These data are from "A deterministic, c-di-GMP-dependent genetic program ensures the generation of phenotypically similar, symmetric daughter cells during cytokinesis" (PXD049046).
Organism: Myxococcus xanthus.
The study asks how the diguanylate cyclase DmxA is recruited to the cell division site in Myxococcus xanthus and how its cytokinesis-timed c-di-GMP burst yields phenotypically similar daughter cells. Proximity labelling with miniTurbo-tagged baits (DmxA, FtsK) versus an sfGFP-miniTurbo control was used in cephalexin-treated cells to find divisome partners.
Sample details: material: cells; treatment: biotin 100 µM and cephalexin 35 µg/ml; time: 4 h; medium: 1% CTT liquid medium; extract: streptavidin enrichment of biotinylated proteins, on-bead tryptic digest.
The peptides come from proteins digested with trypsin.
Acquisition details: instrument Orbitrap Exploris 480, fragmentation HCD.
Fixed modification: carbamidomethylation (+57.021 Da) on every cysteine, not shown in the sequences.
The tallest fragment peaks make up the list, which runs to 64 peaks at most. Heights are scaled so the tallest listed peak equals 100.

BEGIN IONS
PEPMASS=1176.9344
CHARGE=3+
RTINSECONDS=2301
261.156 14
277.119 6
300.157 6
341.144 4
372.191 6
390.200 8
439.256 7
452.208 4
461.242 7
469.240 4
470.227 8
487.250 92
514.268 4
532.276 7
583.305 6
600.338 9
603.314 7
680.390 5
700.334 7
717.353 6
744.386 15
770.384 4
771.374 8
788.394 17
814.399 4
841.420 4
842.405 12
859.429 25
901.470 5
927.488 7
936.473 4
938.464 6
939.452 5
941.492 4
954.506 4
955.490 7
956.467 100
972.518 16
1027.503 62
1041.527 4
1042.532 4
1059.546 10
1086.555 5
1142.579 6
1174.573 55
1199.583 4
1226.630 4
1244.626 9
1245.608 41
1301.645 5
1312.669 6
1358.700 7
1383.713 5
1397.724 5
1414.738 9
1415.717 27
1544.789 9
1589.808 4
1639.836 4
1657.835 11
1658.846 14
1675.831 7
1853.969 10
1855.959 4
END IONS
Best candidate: EFIAAANAALSGQGLSSSPVLEGLAFAPDGSLPENK, probability 0.99
Modifications: none; Precursor error: +0.8 ppm; Explained intensity: 91%; Cleavages seen: 25 of 35; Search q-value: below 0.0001; Residues whose order the peaks leave open: E1-F2, G12-Q13, P19-V20, L21-E22, P28-D29, G30-S31, P33-E34, N35-K36
Annotation: y2 (261.156), b2 (277.119), internal-LEG (300.157), internal-PEN (341.144), b3-H2O (372.191), b3 (390.200), internal-PVLE (439.256), b4 (461.242), y4-H2O (469.240), y4-NH3 (470.227), y4 (487.250), b5-H2O (514.268), b5 (532.276), y5-NH3 (583.305), y5 (600.338), b6 (603.314), b7-NH3 (700.334), b7 (717.353), y7 (744.386), b8-H2O (770.384), b8-NH3 (771.374), b8 (788.394), b9-H2O (841.420), b9-NH3 (842.405), b9 (859.429), y18++ (927.488), y9-H2O (938.464), y9-NH3 (939.452), b10-H2O (954.506), b10-NH3 (955.490), y9 (956.467), b10 (972.518), y10 (1027.503), b11-H2O (1041.527), b11-NH3 (1042.532), b11 (1059.546), y11 (1174.573), b13-H2O (1226.630), b13 (1244.626), y12 (1245.608), b14 (1301.645), y13 (1358.700), b15-NH3 (1397.724), b15 (1414.738), y14 (1415.717), y16-H2O (1639.836), y16 (1657.835), y16 isotope (1658.846), b18 (1675.831), y18 (1853.969)